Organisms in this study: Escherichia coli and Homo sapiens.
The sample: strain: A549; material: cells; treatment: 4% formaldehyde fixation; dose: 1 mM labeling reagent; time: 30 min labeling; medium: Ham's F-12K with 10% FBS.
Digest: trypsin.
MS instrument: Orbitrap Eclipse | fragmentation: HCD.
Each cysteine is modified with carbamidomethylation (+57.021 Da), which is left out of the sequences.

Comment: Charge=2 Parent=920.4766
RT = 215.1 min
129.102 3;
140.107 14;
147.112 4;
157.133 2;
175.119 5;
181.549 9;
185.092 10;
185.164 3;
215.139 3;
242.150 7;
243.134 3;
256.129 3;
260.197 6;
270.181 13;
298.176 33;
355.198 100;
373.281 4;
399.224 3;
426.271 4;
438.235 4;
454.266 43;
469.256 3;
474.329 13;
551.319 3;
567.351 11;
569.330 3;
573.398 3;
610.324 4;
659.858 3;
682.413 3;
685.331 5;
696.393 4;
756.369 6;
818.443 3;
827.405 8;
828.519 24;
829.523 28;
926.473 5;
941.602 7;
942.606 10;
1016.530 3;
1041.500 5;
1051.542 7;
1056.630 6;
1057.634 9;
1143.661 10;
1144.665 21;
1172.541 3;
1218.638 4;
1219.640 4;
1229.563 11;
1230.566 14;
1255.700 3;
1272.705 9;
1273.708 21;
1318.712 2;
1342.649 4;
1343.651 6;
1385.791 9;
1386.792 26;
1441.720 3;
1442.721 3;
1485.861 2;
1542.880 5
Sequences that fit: {"DK(+56.03)VVIGMDVAASEFFR": "40%"}
Fragment assignments: 175.119 (y1), 399.224 (b3), 469.256 (y3), 685.331 (y5), 756.369 (y6), 827.405 (y7), 926.473 (y8), 1041.500 (y9), 1172.541 (y10), 1229.563 (y11), 1230.566 (y11+i), 1342.649 (y12), 1441.720 (y13), 1442.721 (y13+i)